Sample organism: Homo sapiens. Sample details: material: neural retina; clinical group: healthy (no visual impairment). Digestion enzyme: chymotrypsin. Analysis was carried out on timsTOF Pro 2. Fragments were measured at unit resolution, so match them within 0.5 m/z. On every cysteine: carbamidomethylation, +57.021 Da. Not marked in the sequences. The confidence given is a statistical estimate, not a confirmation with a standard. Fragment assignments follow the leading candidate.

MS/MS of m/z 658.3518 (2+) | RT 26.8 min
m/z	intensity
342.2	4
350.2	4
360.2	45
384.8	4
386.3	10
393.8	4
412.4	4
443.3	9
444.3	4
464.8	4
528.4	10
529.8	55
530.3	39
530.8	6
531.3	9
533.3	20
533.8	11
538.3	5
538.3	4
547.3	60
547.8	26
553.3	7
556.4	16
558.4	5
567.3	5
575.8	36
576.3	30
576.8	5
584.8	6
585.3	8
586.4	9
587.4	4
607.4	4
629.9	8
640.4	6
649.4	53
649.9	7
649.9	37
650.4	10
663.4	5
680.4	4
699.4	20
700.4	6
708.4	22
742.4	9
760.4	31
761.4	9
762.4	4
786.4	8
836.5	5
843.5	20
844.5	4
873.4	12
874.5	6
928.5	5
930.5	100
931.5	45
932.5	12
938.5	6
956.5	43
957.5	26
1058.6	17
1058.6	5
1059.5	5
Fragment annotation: {"y3-H2O": 342.2, "y3": 360.2, "b4": 386.3, "b5": 443.3, "a6": 528.4, "y10++": 529.8, "y5": 530.3, "b6-H2O": 538.3, "b11++": 547.3, "b6": 556.4, "b12++": 575.8, "y11++": 586.4, "y12++": 629.9, "b7-NH3": 640.4, "prec-H2O++": 649.4, "y7-H2O": 742.4, "y7": 760.4, "y7 isotope": 761.4, "b8": 786.4, "b9": 843.5, "b9 isotope": 844.5, "y8": 873.4, "y8 isotope": 874.5, "a10": 928.5, "y9": 930.5, "y9 isotope": 931.5, "b10-H2O": 938.5, "b10": 956.5, "b10 isotope": 957.5, "y10": 1058.6}
Proposed sequence: GSIKGLTEGLHGF
Match probability: 0.99
Runners-up: none
PTMs: none
Elemental formula: C59H94N16O18
Calculated monoisotopic mass: 1314.6932 Da
Intensity explained: 69%
From protein: Superoxide dismutase [Cu-Zn] (SOD1, P00441)
Protein's organism: Homo sapiens
Observed mass: 1314.689 Da
Order taken from the database: T7-E8